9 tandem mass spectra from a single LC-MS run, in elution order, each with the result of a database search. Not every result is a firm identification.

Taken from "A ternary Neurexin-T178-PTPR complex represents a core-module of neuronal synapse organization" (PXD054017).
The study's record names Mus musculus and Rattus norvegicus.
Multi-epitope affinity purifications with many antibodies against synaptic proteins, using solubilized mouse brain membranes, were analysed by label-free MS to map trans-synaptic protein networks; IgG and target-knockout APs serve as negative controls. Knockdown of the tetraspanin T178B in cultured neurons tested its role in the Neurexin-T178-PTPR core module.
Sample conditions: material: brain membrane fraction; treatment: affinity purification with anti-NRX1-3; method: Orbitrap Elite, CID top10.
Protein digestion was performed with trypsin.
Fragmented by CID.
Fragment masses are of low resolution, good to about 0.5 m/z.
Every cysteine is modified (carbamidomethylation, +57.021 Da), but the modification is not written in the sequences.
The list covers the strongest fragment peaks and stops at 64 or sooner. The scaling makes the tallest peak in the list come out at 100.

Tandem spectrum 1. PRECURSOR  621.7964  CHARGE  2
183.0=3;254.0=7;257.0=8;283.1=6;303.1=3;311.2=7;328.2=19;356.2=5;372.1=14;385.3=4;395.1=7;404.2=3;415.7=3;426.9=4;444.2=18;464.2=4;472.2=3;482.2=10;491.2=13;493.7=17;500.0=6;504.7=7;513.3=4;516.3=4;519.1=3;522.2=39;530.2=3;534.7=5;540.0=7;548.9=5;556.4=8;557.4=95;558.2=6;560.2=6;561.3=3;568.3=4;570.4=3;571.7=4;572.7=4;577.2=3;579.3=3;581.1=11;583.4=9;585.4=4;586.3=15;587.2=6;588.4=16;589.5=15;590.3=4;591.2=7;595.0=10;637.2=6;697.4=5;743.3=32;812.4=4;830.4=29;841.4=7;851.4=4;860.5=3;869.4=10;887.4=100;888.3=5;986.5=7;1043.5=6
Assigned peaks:
  303.1 y2 +QR
  404.2 y3 +T
  491.2 y4 +S
  743.3 y6 +HS[Formyl]
  372.1 y6++
  830.4 y7 +S
  415.7 y7++
  887.4 y8 +G
  444.2 y8++
  986.5 y9 +V
  493.7 y9++
  1043.5 y10 +G
  522.2 y10++
  586.3 y12++ +GA
  257.0 b4
  356.2 b5 +V
  637.2 b8 +GSH
  588.4 y5-H2O
  812.4 y7-H2O
  869.4 y8-H2O
  482.2 b7-H2O
  328.2 a5
  472.2 a7
  888.3 y8 isotope
ID: AGAGVGSHS[Formyl]STQR (60%); or AGAGVGSHSS[Formyl]TQR (30%)
Too few site-determining ions to place the modification firmly.

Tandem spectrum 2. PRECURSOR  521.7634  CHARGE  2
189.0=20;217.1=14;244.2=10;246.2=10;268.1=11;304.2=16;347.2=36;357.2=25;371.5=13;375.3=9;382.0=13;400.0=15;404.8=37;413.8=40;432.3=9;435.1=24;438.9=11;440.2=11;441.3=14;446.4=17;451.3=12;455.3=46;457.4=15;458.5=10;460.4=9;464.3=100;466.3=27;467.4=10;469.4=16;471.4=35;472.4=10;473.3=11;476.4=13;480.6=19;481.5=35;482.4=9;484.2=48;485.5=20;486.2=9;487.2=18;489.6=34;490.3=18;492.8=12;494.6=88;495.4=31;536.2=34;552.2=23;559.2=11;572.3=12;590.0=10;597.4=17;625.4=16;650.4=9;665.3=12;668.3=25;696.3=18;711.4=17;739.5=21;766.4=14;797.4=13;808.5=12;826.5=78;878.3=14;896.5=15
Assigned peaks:
  246.2 y2 +VK
  347.2 y3 +T
  484.2 y4 +H
  597.4 y5 +L
  711.4 y6 +N
  826.5 y7 +S[Formyl]
  413.8 y7++
  464.3 y8++ +T
  217.1 b2 +DT
  559.2 b5 +S[Formyl]NL
  696.3 b6 +H
  797.4 b7 +T
  896.5 b8 +V
  466.3 y4-H2O
  878.3 b8-H2O
  189.0 a2
  304.2 a3
  467.4 y4-H2O isotope
ID: DTS[Formyl]NLHTVK (85%)
Error: +3.0 ppm

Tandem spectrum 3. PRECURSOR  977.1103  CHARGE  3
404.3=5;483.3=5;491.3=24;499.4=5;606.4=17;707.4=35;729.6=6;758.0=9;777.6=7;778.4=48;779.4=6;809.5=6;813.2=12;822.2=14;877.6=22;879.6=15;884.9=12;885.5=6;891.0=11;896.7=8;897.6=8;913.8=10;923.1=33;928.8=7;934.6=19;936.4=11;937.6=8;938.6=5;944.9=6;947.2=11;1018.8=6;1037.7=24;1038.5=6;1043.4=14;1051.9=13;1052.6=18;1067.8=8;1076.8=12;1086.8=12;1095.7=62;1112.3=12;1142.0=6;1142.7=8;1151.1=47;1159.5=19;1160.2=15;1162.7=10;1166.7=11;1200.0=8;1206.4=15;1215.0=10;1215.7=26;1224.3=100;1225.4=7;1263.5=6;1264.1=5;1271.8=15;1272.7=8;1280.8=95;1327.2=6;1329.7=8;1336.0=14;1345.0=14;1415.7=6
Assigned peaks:
  404.3 y4
  491.3 y5 +S
  606.4 y6 +N[Deamidated]
  707.4 y7 +T
  778.4 y8 +A
  877.6 y9 +V
  1037.7 y10 +C
  1166.7 y11 +E
  1329.7 y12 +Y
  729.6 y13++ +K
  758.0 y14++ +G
  822.2 y15++ +Q
  879.6 y16++ +D
  923.1 y17++ +S
  1051.9 y19++ +EE
  1095.7 y20++ +S
  1159.5 y21++ +Q
  1224.3 y22++ +E
  1280.8 y23++ +I
  1345.0 y24++ +Q
  934.6 y25+++ +L
  483.3 b5
  1415.7 b13
  947.2 b17++
  1076.8 b19++ +CV
  1112.3 b20++ +A
  1162.7 b21++ +T
  1086.8 y20-H2O++
  1271.8 y23-H2O++
  809.5 b8-H2O
  1067.8 b19-H2O++
  779.4 y8 isotope
  1038.5 y10 isotope
ID: GALQIEQSEESDQGKYECVATN[Deamidated]SAGTR (98%)
Error: +1.6 ppm

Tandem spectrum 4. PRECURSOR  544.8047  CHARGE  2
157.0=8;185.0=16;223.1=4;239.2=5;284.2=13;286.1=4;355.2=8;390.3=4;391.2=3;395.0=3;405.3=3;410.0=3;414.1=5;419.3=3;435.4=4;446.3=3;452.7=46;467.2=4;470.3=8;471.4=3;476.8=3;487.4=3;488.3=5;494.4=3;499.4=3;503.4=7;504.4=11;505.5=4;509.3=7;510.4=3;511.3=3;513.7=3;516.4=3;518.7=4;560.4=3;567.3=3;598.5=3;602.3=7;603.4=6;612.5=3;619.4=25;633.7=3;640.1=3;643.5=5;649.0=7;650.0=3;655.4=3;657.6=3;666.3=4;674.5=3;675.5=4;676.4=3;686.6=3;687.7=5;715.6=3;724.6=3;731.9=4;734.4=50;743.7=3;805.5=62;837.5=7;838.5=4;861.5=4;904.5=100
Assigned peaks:
  619.4 y5
  734.4 y6 +D
  805.5 y7 +A
  904.5 y8 +V
  452.7 y8++
  185.0 b2 +AI
  284.2 b3 +V
  355.2 b4 +A
  470.3 b5 +D
  567.3 b6 +P
  666.3 b7 +V
  405.3 y3-H2O
  504.4 y4-H2O
  602.3 y5-NH3
  471.4 b5 isotope
  505.5 y4-H2O isotope
ID: AIVADPVT[Formyl]FK (85%)
Error: +3.2 ppm

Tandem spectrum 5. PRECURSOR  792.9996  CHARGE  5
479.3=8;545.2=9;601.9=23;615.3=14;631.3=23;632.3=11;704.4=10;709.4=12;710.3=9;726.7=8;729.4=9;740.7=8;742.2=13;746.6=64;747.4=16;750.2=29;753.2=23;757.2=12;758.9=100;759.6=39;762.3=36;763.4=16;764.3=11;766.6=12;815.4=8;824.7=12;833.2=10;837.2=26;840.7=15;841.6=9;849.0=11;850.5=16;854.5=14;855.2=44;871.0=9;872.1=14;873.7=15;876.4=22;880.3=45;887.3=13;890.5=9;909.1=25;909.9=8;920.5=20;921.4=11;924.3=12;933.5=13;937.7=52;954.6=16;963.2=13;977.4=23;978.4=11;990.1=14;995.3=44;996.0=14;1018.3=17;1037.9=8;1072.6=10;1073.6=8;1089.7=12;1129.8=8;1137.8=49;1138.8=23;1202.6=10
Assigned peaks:
  615.3 y5
  762.3 y6 +F
  890.5 y7 +Q
  977.4 y8 +S
  1089.7 y21++
  726.7 y21+++
  1137.8 y22++ +P
  995.3 y29+++
  1037.9 y30+++ +K
  545.2 b5
  763.4 y6 isotope
ID: DVNDTASFKPPEVASKPPGASLAGPKPVPQ[Deamidated]SQFSEHDK (20%); or DVNDTASFKPPEVASKPPGASLAGPKPVPQSQFSEHDK as its M+1 isotope (15%); or DVN[Deamidated]DTASFKPPEVASKPPGASLAGPKPVPQSQFSEHDK (10%)

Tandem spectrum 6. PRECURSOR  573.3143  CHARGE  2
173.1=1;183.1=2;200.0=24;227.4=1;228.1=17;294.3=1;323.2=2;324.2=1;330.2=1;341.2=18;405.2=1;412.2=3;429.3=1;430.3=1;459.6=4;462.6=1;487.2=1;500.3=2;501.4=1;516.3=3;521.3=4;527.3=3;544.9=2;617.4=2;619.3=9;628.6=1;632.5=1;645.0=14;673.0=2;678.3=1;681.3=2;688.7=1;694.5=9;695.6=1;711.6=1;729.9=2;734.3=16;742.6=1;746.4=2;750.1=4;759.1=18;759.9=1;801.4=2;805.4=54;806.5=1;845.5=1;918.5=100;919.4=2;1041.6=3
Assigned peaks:
  619.3 y5
  734.3 y6 +D
  805.4 y7 +A
  918.5 y8 +I
  459.6 y8++
  516.3 y9++ +I
  228.1 b2 +NI
  341.2 b3 +I
  412.2 b4 +A
  527.3 b5 +D
  323.2 b3-H2O
  200.0 a2
  806.5 y7 isotope
  919.4 y8 isotope
ID: NIIADPVT[Formyl]FK (85%)
Error: +1.1 ppm

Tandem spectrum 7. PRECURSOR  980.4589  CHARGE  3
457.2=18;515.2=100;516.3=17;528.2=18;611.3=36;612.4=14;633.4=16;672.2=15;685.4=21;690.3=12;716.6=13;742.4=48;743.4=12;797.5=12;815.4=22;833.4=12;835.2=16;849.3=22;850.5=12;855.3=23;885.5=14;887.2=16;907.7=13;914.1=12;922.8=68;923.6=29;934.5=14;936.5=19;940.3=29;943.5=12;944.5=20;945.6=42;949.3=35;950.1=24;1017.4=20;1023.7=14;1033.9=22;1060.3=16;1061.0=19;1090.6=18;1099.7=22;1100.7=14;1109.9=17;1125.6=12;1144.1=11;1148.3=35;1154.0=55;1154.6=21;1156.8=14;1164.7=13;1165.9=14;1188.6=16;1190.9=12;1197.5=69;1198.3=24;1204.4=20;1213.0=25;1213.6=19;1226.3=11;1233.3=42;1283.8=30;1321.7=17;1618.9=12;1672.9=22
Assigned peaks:
  515.2 y4
  685.4 y6 +GL
  742.4 y7 +G
  855.3 y8 +L
  1321.7 y12
  1061.0 y19++
  1125.6 y20++ +E
  1154.0 y21++ +G
  1197.5 y22++ +S
  1233.3 y23++ +A
  1283.8 y24++ +T
  690.3 b7
  1148.3 b11
  1618.9 b15
  1099.7 b20++
  1156.8 b22++ +GG
  1213.0 b23++ +L
  611.3 y5-NH3
  457.2 b4-H2O
  528.2 b5-H2O
  672.2 b7-H2O
  1033.9 b19-H2O++
  1090.6 b20-H2O++
  1017.4 b10-H2O or y18++
  516.3 y4 isotope
  612.4 y5-NH3 isotope
  743.4 y7 isotope
ID: [Formyl]-TPFTASGESEILDLEGDMYLGGLPENR (65%); or T[Formyl]PFTASGESEILDLEGDMYLGGLPENR (10%); or TPFT[Formyl]ASGESEILDLEGDMYLGGLPENR (10%)
Too few site-determining ions to place the modification firmly.

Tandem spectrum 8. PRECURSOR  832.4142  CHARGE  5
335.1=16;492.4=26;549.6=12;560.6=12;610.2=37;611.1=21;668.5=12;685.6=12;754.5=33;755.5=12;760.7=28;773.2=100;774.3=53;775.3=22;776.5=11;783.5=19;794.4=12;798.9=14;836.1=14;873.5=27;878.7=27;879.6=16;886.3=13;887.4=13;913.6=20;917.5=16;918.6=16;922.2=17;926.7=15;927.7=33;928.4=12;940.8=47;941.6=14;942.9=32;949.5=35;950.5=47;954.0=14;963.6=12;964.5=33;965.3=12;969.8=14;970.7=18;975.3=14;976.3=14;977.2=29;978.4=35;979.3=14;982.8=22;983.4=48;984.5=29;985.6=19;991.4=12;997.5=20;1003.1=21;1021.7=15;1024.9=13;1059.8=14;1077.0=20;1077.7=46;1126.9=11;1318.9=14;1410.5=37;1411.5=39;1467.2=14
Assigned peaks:
  335.1 y2 +CR
  610.2 y4 +CD
  773.2 y5 +Y
  886.3 y6 +L
  983.4 y7 +P
  492.4 y7++
  950.5 b9
  783.5 b15++
  913.6 b17++ +IF
  1318.9 b25++
  917.5 b26+++ +L
  1410.5 b27++ +A
  1467.2 b28++ +I
  774.3 y5 isotope
  984.5 y7 isotope
ID: LLSLHGN[Deamidated]DVSTLQEGIFADVTSLSHLAIGANPLYCDCR (50%); or LLSLHGNDVSTLQ[Deamidated]EGIFADVTSLSHLAIGANPLYCDCR (15%); or LLSLHGNDVSTLQEGIFADVTSLSHLAIGAN[Deamidated]PLYCDCR (5%)
Too few site-determining ions to place the modification firmly.

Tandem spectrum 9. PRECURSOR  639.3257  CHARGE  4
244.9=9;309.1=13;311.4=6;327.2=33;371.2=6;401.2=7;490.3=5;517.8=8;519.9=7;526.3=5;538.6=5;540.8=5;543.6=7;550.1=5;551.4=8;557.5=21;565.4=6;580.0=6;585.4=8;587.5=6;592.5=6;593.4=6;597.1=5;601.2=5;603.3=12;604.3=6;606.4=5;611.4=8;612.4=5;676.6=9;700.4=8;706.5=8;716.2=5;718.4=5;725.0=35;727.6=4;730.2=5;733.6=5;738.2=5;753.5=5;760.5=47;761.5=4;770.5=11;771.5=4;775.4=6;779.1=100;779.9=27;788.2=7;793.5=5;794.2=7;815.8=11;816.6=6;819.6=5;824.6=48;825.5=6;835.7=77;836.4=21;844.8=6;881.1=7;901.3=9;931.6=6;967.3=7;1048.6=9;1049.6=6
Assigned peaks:
  725.0 y11++
  760.5 y12++ +A
  824.6 y13++ +Q
  881.1 y14++ +L
  931.6 y15++ +T
  793.5 b8
  517.8 b10++ +LQ
  490.3 b5-H2O
  603.3 b6-H2O
  775.4 b8-H2O
  676.6 b13-H2O++
  815.8 y13-H2O++ or y13-NH3++
  604.3 b6-H2O isotope
ID: SSYVALATLQAYTSMHLFFQFK as its M+1 isotope (75%)